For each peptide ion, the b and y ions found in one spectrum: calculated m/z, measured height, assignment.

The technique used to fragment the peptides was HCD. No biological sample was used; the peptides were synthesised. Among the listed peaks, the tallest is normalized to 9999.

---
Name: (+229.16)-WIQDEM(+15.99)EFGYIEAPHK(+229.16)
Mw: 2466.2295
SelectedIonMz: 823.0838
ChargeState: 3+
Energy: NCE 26
peak_mz: [257.171, 305.697, 341.216, 376.276, 405.737, 416.250, 462.279, 513.335, 529.334, 543.811, 572.322, 610.387, 645.856, 657.392, 681.424, 772.419, 783.895, 810.467, 901.462, 923.551, 969.959, 1026.501, 1048.497, 1086.615, 1143.636, 1177.540, 1290.704, 1324.608, 1381.630, 1544.693, 1657.777, 1786.820, 1857.857]
i: [1100, 4699, 1800, 4699, 1100, 400, 1300, 1400, 700, 600, 700, 9999, 500, 1000, 2800, 1300, 200, 3501, 1200, 1600, 200, 300, 600, 400, 1100, 1899, 200, 1000, 1700, 900, 300, 300, 300]
assignment: ["y2++", "y3++", "y4++", "y1", "y5++", "b1", "y6++", "y2", "b2", "y7++", "y8++", "y3", "y9++", "b3", "y4", "b4", "y11++", "y5", "b5", "y6", "y14++", "y15++", "b6", "y7", "y8", "b7", "y9", "b8", "b9", "b10", "b11", "b12", "b13"]

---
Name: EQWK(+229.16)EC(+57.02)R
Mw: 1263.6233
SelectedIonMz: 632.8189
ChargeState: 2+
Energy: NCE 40
peak_mz: [175.119, 258.108, 335.150, 444.188, 464.192, 504.268, 568.298, 801.446, 821.450, 930.488, 1007.529]
i: [9301, 4099, 9999, 400, 1100, 1200, 1300, 1999, 900, 1899, 1000]
assignment: ["y1", "b2", "y2", "b3", "y3", "y5++", "y6++", "b4", "y4", "b5", "y5"]

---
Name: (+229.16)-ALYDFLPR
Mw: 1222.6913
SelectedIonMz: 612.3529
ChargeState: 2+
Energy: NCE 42
peak_mz: [175.119, 272.172, 301.207, 385.256, 414.291, 532.324, 577.355, 647.351, 692.382, 810.414, 839.450, 923.499, 952.534]
i: [4157, 5956, 6069, 899, 3820, 8988, 1349, 449, 9999, 449, 2247, 449, 337]
assignment: ["y1", "y2", "b1", "y3", "b2", "y4", "b3", "y5", "b4", "y6", "b5", "y7", "b6"]

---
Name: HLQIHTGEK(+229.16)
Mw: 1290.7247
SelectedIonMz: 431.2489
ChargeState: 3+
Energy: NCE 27
peak_mz: [251.150, 315.180, 332.197, 365.703, 376.276, 379.209, 400.727, 492.293, 505.318, 521.298, 562.340, 577.840, 663.387]
i: [4499, 9501, 1400, 3701, 5698, 2500, 3798, 5000, 3200, 2700, 9999, 5898, 7499]
assignment: ["b2", "b5++", "y4++", "b6++", "y1", "b3", "y5++", "b4", "y2", "y7++", "y3", "y8++", "y4"]

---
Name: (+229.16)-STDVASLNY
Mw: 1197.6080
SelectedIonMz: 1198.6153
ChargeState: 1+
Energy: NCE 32
peak_mz: [296.124, 317.202, 418.250, 533.277, 632.345, 703.382, 790.414, 903.498, 1017.541]
i: [100, 700, 600, 9999, 4799, 5400, 5297, 1999, 2199]
assignment: ["y2", "b1", "b2", "b3", "b4", "b5", "b6", "b7", "b8"]

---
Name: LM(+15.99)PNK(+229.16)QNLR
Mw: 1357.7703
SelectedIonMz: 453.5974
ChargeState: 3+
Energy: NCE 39
peak_mz: [175.119, 261.127, 288.203, 402.246, 444.285, 501.306, 530.305, 549.833]
i: [900, 400, 200, 200, 500, 1300, 300, 9999]
assignment: ["y1", "b2", "y2", "y3", "y5++", "y6++", "y4", "y7++"]

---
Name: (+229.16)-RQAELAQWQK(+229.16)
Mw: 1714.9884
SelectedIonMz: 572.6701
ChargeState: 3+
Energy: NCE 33
peak_mz: [193.639, 252.671, 257.669, 293.187, 345.710, 357.708, 376.276, 386.271, 409.740, 414.250, 449.769, 504.334, 513.798, 606.838, 670.867, 690.414, 714.410, 818.472, 827.494, 889.509, 898.531, 1002.593, 1026.589, 1212.669]
i: [100, 300, 300, 300, 1200, 3100, 5400, 200, 300, 2099, 3899, 6098, 9999, 2099, 1200, 3798, 400, 800, 400, 300, 1000, 200, 1100, 200]
assignment: ["b1++", "y2++", "b2++", "b3++", "y3++", "b4++", "y1", "b1", "y4++", "b5++", "b6++", "y2", "b7++", "b8++", "b9++", "y3", "b4", "y4", "b5", "y5", "b6", "y6", "b7", "b8"]

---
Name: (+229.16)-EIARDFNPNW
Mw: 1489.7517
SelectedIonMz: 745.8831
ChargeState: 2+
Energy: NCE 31
peak_mz: [205.097, 319.140, 359.213, 407.735, 416.193, 472.297, 481.269, 538.290, 543.334, 586.817, 643.838, 699.435, 814.462, 961.530, 1019.469, 1075.573, 1132.553, 1286.669]
i: [4699, 1000, 2700, 4399, 4199, 700, 1100, 5400, 700, 2700, 9999, 600, 2500, 1100, 1300, 6899, 3601, 1300]
assignment: ["y1", "y2", "b1", "b5++", "y3", "b2", "b6++", "b7++", "b3", "b8++", "b9++", "b4", "b5", "b6", "y8", "b7", "y9", "b9"]